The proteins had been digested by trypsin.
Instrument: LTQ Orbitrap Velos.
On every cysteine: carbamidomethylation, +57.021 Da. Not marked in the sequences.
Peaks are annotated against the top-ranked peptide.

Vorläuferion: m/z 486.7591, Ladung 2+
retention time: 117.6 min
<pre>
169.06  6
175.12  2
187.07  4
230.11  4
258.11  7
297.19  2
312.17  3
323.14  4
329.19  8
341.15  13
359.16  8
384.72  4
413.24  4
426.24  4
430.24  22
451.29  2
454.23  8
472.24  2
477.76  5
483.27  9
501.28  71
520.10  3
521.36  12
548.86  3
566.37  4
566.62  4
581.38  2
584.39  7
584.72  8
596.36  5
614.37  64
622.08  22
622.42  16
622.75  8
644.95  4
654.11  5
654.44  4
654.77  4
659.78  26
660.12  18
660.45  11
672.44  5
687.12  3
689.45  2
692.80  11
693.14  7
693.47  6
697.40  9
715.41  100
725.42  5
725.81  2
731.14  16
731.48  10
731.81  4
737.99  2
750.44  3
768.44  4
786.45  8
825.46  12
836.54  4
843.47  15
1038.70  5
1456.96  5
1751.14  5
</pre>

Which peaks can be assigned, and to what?
169.06 b2-H2O, 175.12 y1, 187.07 b2, 230.11 a3, 258.11 b3, 312.17 y3-NH3, 329.19 y3, 341.15 b4-H2O, 359.16 b4, 384.72 y8-H2O^2, 413.24 y9-H2O^2, 430.24 y4, 454.23 b5-H2O, 472.24 b5, 477.76 parent-H2O^2, 483.27 y5-H2O, 501.28 y5, 596.36 y6-H2O, 614.37 y6, 697.40 y7-H2O, 715.41 y7, 768.44 y8-H2O, 786.45 y8, 825.46 y9-H2O, 843.47 y9

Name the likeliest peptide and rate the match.
1. (+42.01)-SGATLATGPR (secure)

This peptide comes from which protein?
DUF7733 domain-containing protein (LOC112284332, A0A2K1KB42), residues 2 to 11.

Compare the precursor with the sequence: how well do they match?
Theory gives m/z 486.7591; the error is then 0.0 ppm.

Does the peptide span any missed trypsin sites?
No missed cleavages.